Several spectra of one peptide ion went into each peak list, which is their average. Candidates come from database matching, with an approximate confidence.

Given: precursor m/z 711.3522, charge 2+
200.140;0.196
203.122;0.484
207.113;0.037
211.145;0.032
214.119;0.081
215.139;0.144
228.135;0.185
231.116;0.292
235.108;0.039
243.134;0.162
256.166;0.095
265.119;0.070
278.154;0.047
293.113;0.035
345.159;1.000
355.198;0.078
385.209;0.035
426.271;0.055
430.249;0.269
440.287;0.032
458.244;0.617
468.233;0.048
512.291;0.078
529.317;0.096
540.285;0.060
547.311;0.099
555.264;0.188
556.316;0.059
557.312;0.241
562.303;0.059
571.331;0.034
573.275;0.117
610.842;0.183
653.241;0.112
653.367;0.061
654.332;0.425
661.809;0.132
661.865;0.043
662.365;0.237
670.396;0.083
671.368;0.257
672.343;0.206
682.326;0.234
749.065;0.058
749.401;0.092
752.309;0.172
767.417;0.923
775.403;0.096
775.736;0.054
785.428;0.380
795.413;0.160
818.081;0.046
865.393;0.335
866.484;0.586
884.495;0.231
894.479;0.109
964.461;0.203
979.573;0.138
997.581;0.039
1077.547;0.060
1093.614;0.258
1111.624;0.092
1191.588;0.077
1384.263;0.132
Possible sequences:
* MVNLVIVSH(ph)SSR [99%]
Mods: phosphorylation on H9 | Elemental formula: C57H101N18O20PS
Ion assignments:
200.140;0.196 none
203.122;0.484 a2
207.113;0.037 none
211.145;0.032 none
214.119;0.081 none
215.139;0.144 none
228.135;0.185 none
231.116;0.292 b2
235.108;0.039 none
243.134;0.162 none
256.166;0.095 none
265.119;0.070 none
278.154;0.047 none
293.113;0.035 none
345.159;1.000 b3
355.198;0.078 none
385.209;0.035 none
426.271;0.055 internal VNLV
430.249;0.269 a4
440.287;0.032 internal NLVI
458.244;0.617 b4
468.233;0.048 none
512.291;0.078 none
529.317;0.096 a5
540.285;0.060 b5-NH3
547.311;0.099 none
555.264;0.188 none
556.316;0.059 none
557.312;0.241 b5
562.303;0.059 none
571.331;0.034 none
573.275;0.117 none
610.842;0.183 none
653.241;0.112 y5
653.367;0.061 b6-NH3
654.332;0.425 none
661.809;0.132 none
661.865;0.043 none
662.365;0.237 parent-H3PO4++
670.396;0.083 b6
671.368;0.257 none
672.343;0.206 none
682.326;0.234 none
749.065;0.058 none
749.401;0.092 none
752.309;0.172 y6
767.417;0.923 none
775.403;0.096 none
775.736;0.054 none
785.428;0.380 none
795.413;0.160 none
818.081;0.046 none
865.393;0.335 y7
866.484;0.586 none
884.495;0.231 none
894.479;0.109 none
964.461;0.203 y8
979.573;0.138 none
997.581;0.039 none
1077.547;0.060 y9
1093.614;0.258 none
1111.624;0.092 none
1191.588;0.077 y10
1384.263;0.132 none

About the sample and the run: In terms of species, the sample is from Escherichia coli. Acquired with HCD fragmentation.